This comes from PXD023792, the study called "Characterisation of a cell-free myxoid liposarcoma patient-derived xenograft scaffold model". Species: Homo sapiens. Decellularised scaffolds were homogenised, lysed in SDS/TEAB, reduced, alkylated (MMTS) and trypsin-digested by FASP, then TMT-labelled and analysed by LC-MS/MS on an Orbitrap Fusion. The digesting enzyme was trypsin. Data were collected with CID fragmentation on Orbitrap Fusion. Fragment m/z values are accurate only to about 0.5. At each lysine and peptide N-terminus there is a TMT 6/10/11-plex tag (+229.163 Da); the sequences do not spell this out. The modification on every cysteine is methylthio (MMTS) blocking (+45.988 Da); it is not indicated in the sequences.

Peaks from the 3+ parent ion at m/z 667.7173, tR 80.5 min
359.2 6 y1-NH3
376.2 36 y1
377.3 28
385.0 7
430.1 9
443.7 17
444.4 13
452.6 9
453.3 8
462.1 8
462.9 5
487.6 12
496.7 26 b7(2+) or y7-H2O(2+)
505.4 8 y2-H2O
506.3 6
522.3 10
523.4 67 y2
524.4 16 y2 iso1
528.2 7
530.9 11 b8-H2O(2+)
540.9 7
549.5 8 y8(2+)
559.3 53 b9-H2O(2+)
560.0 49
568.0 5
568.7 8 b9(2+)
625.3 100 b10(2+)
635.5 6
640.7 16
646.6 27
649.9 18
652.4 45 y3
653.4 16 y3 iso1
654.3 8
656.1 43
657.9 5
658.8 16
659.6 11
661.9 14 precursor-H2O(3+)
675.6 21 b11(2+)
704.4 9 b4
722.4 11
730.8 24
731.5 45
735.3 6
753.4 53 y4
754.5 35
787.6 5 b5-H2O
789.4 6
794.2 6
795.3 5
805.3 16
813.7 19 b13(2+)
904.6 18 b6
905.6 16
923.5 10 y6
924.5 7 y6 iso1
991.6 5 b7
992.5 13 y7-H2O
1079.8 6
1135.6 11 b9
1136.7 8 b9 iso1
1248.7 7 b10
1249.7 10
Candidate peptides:
1) FTLLTVSSGITEM[+15.9949]K 0.99
Formula: C84[13C]8H155N17[15N]2O27S; Intensity explained: 53%; Bonds covered: 9 of 13; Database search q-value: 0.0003; Taxon: Homo sapiens; Order taken from the database: F1-L4, T5-V6